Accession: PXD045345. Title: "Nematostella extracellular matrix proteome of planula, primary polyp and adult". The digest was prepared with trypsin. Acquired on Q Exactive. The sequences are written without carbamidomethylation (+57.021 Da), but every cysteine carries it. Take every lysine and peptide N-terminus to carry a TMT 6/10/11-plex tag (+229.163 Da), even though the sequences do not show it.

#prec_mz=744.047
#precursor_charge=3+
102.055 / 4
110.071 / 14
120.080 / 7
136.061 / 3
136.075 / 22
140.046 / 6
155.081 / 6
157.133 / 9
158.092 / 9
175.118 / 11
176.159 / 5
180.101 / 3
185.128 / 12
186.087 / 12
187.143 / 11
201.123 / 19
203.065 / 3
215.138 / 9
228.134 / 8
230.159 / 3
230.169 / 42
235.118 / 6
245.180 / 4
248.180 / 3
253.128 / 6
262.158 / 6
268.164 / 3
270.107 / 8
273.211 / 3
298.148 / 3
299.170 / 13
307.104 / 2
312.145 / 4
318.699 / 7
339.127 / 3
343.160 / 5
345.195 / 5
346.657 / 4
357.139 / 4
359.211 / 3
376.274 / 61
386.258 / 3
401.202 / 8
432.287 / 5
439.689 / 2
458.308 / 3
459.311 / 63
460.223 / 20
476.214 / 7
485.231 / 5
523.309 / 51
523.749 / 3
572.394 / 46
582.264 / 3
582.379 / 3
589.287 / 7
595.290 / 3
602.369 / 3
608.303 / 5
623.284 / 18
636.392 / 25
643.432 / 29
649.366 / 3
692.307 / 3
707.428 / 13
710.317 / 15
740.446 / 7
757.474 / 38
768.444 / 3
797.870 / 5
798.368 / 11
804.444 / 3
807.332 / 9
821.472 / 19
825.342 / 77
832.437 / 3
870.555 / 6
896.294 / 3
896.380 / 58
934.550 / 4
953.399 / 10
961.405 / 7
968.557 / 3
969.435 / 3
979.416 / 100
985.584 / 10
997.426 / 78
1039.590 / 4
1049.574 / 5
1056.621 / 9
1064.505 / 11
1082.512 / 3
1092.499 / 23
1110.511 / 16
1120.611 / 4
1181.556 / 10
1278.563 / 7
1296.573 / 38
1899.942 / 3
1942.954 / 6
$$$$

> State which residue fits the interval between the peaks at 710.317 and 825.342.
Gap: 115.025 | Match: aspartate (D) | Residue mass: 115.027

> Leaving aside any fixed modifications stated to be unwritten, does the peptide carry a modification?
Yes, the peptide bears oxidation on M15.

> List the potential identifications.
- DDYSDATLADINALM[Oxidation]K: 0.99

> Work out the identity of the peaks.
Imm-Y 136.08
internal-LA-CO 157.13
internal-NA-CO 158.09
internal-LA 185.13
internal-NA 186.09
internal-TL-CO 187.14
internal-SD 203.07
internal-TL 215.14
internal-IN 228.13
y2-CH4SO++ 230.16
intact tag 230.17
y2++ 262.16
internal-INA 299.17
y3++ 318.70
internal-DIN 343.16
b1 345.20
y1 376.27
internal-DATL 401.20
y2-CH4SO 459.31
b2 460.22
y2 523.31
y3-CH4SO 572.39
a3 595.29
b3 623.28
y3 636.39
y4-CH4SO 643.43
b4-H2O 692.31
y4 707.43
b4 710.32
y5-CH4SO 757.47
b5-H2O 807.33
y5 821.47
b5 825.34
y6-CH4SO 870.56
b6 896.38
y6 934.55
a7 969.44
b7-H2O 979.42
y7-CH4SO 985.58
b7 997.43
y7 1049.57
y8-CH4SO 1056.62
a8 1082.51
b8-H2O 1092.50
b8 1110.51
y8 1120.61
b9 1181.56
b10-H2O 1278.56
b10 1296.57

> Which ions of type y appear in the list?
y1, y2, y3, y4, y5, y6, y7 and y8.

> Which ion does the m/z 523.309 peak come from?
The peak at m/z 523.309 is y2: the last 2 residues (MK), charge 1+.